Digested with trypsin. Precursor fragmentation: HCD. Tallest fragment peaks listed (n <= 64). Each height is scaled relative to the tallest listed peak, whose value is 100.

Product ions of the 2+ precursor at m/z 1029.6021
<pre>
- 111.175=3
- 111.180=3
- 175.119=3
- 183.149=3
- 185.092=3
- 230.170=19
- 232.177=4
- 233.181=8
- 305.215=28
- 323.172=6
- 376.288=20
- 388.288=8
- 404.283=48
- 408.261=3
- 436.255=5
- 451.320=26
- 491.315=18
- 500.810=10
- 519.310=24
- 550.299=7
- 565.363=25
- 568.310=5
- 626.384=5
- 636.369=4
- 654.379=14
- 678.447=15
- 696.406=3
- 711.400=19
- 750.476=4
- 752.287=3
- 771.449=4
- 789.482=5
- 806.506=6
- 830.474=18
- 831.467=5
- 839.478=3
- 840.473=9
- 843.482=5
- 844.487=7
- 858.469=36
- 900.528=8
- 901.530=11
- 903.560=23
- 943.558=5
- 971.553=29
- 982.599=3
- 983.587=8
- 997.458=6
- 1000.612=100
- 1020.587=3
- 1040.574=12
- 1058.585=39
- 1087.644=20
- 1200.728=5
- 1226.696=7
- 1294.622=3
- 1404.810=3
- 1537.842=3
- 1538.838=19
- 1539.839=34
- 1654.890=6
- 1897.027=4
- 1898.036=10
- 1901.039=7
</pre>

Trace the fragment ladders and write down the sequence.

The 2+ precursor ion, m/z 1029.6021, has neutral mass 2057.190 Da.

y series read C-terminus first; origin at water plus a proton (19.018):
y1 451.320: +432.302 = K(+304.21)
y2 565.363: +114.043 = N
y3 678.447: +113.084 = L/I
y4 806.506: +128.059 = Q
y5 903.560: +97.054 = P
y6 1000.612: +97.052 = P
y7 1087.644: +87.032 = S
y8 1200.728: +113.084 = L/I
y10 1404.810: +204.082 = a gap consistent with F + G
From the last y ion to the whole peptide (MH+): 653.39 = a gap of unknown composition

We read the b series from the N-terminus, starting from a proton (1.007):
b1 404.283: +403.276 = V with the terminal +304.21
b2 491.315: +87.032 = S
b3 654.379: +163.064 = Y
b4 711.400: +57.021 = G
b5 858.469: +147.069 = F
b6 971.553: +113.084 = L/I
b7 1058.585: +87.032 = S

The peptide in the match is (tmtpro)-VSYGFLSPPQLNK(tmtpro), at 2057.181 Da by calculation. The steps do not tell L from I, so the letters chosen there are not shown by the ladders.

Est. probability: 99%
Annotated peaks: int SP (185.09), tag ion (305.22), int PPQ (323.17), a1 (376.29), b1 (404.28), int PPQL (436.26), y1 (451.32), b2 (491.32), y6²⁺ (500.81), int PPQLN (550.30), y2 (565.36), a3 (626.38), b3-H2O (636.37), b3 (654.38), y3 (678.45), b4 (711.40), y4-NH3 (789.48), y4 (806.51), a5 (830.47), b5 (858.47), y5 (903.56), a6 (943.56), b6 (971.55), y6-NH3 (983.59), y6 (1000.61), parent-H2O²⁺ (1020.59), b7-H2O (1040.57), b7 (1058.59), y7 (1087.64), y8 (1200.73), y10 (1404.81)